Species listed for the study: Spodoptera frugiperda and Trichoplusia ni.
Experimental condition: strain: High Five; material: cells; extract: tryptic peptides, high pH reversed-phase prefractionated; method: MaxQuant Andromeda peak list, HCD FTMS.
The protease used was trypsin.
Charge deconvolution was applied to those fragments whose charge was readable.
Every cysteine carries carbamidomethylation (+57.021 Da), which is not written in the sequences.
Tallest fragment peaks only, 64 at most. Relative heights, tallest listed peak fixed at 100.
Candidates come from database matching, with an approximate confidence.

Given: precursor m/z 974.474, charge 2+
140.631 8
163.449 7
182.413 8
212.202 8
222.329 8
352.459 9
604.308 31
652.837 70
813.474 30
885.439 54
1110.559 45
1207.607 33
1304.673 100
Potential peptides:
  TAASPDTPPPQPAPASSAER (prob. 0.60)
Assigned peaks: y13+ 1304.673, y13++ 652.837, y9+ 885.439, y11+ 1110.559, y12+ 1207.607, y12++ 604.308